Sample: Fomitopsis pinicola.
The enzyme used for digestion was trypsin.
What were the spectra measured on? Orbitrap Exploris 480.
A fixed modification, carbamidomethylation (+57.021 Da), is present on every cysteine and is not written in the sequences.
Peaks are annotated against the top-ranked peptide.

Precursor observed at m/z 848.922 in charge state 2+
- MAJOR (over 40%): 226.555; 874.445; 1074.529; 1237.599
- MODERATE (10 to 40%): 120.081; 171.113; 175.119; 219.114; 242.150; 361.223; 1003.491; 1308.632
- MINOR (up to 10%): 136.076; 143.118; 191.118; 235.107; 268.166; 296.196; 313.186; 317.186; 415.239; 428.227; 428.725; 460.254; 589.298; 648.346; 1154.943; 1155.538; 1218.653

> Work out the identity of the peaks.
F immonium (120.081), Y immonium (136.076), a2 (143.118), b2 (171.113), y1 (175.119), int AF-CO (191.118), int AF (219.114), int AY (235.107), b3 (242.150), y3 (361.223), y8-H2O^2 (428.725), b5 (460.254), y6 (648.346), y8 (874.445), y9 (1003.491), y10 (1074.529), y11 (1237.599), y12 (1308.632)

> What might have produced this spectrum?
1. GLAFAYAEPEGMVVSR	99%

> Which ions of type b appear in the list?
b2, b3 and b5.